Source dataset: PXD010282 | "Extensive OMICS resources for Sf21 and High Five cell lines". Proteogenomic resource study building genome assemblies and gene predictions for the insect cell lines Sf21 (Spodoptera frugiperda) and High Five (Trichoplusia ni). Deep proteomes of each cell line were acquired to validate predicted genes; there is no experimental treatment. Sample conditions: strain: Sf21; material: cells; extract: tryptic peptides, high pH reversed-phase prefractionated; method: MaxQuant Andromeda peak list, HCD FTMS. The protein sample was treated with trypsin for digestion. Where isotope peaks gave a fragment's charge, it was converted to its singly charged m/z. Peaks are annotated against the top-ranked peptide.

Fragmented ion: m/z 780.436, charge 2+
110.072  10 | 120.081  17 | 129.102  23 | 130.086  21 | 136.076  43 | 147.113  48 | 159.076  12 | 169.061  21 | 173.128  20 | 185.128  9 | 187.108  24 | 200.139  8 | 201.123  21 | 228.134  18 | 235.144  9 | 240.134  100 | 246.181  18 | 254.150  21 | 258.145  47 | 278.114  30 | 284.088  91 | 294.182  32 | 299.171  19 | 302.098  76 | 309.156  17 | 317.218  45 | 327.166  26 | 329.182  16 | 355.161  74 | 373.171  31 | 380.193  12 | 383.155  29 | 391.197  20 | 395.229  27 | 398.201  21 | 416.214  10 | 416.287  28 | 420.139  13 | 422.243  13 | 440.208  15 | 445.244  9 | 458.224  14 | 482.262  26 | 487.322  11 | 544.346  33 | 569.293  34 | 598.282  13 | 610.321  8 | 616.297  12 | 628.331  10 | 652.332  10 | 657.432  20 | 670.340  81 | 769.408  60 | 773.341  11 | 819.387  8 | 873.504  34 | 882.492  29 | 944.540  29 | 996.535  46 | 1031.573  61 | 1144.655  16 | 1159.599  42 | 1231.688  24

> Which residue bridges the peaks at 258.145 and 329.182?
Observed difference: 71.037. Matching residue: alanine (A). Residue mass: 71.037.

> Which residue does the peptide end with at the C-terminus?
Lysine, symbol K.

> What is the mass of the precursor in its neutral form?
Subtract 1.00728 from the m/z and multiply the result by 2: 1558.857 Da.

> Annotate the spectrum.
240.134 (b3-H2O); 1031.573 (y11); 147.113 (y1); 258.145 (b3); 317.218 (y3); 873.504 (y9); 544.346 (y6); 944.540 (y10); 416.287 (y4); 1231.688 (y13); 129.102 (y1-H2O); 130.086 (y1-NH3); 398.201 (b5-H2O); 657.432 (y7); 299.171 (int. GAVA); 246.181 (y2); 228.134 (int. GAV); 329.182 (b4); 1144.655 (y12); 487.322 (y5); 416.214 (b5)

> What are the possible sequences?
1. GSLASLSASELGAVAVK	99%